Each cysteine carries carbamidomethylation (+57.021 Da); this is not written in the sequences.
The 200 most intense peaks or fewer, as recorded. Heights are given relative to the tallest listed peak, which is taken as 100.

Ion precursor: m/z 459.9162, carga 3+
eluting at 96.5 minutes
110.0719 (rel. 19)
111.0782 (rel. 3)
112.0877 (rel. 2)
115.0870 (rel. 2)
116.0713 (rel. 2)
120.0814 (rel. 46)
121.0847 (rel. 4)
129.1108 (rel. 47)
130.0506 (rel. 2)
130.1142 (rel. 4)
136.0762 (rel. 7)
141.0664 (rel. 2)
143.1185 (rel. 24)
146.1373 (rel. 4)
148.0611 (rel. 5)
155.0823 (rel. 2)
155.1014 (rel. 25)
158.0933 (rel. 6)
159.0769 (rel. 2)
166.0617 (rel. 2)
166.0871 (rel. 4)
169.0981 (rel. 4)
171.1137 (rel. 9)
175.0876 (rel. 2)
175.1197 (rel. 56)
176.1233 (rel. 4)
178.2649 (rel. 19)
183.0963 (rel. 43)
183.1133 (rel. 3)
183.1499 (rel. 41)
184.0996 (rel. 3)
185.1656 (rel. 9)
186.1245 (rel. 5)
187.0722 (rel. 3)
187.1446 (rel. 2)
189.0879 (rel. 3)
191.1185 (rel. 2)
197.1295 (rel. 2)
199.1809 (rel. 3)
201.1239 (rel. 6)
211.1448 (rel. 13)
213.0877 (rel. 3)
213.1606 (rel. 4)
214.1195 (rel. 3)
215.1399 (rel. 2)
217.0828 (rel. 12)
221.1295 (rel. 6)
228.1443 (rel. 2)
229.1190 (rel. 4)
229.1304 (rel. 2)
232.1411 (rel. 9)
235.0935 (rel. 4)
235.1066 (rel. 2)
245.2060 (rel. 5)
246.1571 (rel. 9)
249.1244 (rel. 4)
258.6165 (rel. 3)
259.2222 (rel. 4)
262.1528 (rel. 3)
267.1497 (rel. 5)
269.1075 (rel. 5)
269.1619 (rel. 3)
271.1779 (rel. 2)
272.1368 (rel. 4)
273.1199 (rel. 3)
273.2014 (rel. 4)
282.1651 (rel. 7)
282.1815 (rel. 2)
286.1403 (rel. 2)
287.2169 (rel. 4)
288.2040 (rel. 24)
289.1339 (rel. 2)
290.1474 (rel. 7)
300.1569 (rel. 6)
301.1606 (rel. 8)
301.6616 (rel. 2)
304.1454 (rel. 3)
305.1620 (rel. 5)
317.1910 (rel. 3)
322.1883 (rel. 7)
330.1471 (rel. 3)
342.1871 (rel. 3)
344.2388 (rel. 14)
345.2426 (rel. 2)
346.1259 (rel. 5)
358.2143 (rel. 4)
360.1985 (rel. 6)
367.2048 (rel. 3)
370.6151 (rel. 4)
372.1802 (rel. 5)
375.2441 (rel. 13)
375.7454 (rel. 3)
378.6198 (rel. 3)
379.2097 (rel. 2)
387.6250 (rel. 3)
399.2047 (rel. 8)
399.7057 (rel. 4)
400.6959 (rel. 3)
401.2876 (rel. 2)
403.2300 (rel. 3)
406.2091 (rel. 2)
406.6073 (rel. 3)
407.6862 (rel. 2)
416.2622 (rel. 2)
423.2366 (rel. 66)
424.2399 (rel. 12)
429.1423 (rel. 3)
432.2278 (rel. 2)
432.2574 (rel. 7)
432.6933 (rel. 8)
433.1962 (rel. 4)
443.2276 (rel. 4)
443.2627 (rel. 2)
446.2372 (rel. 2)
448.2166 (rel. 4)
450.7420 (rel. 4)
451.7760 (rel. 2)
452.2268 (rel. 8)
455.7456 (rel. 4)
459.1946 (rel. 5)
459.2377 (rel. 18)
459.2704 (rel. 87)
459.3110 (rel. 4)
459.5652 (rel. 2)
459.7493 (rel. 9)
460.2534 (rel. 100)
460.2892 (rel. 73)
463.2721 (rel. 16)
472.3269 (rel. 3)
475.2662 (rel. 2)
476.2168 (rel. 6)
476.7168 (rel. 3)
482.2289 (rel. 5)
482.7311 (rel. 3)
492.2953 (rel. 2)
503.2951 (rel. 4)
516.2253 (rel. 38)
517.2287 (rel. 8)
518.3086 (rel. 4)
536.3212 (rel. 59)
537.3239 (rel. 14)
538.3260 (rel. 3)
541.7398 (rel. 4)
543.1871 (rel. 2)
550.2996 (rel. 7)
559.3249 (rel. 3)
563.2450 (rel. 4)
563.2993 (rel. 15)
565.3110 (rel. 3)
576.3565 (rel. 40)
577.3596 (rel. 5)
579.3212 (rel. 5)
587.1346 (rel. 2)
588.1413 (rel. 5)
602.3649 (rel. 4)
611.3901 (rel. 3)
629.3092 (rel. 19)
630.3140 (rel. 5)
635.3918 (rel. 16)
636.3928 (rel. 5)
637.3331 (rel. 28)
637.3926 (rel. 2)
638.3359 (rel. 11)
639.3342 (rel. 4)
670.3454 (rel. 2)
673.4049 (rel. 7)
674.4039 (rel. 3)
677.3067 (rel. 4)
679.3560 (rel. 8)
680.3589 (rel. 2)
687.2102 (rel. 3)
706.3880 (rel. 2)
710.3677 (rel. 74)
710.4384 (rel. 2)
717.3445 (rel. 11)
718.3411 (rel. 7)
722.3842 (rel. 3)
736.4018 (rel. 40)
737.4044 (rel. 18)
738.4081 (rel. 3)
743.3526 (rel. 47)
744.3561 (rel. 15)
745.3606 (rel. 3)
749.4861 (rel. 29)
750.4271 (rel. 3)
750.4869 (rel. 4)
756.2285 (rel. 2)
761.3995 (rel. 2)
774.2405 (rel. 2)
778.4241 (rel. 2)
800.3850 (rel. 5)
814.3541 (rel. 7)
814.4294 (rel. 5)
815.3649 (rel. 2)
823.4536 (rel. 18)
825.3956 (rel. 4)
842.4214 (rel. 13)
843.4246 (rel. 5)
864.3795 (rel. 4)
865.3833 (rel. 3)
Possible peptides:
1) M(+15.99)RPDINVITFR, 0.99
Molecular formula: C60H100N18O17S; Monoisotopic mass: 1376.7235 Da; Matched intensity: 27%; Bonds covered: 8 of 10; Organism: Rhizobium etli; Observed mass: 1376.727 Da
Fragment assignments:
y3: 423.24
y4: 536.32
y1: 175.12
b6: 743.35
F immonium: 120.08
b4: 516.23
b5: 629.31
y5: 635.39
b6 isotope: 744.36
y4 isotope: 537.32
b7: 842.42
y3 isotope: 424.24
b6-CH4SO: 679.36
b4 isotope: 517.23
b4-CH4SO: 452.23
y2: 322.19
y1-NH3: 158.09
b6++: 372.18
y5 isotope: 636.39
y2-NH3: 305.16
b7 isotope: 843.42
a7: 814.43
b5 isotope: 630.31
b7-NH3: 825.40
F immonium isotope: 121.08
y1 isotope: 176.12
y4-H2O: 518.31
b2: 304.15
b5-CH4SO: 565.31
y4 2nd isotope: 538.33
b6 2nd isotope: 745.36
b4++: 258.62
R-NH3 immonium: 112.09
b6-CH4SO isotope: 680.36
y3-NH3: 406.21
y5 2nd isotope: 637.39
b7-CH4SO: 778.42

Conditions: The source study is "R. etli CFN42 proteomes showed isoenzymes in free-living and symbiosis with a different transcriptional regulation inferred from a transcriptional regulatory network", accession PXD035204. Sampled organism(s): Rhizobium etli CFN 42. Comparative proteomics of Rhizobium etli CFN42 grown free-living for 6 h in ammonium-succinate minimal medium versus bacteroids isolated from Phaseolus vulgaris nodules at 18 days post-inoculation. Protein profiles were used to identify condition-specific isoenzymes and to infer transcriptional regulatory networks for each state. The protease used was trypsin. MS/MS on LTQ, fragmentation by HCD.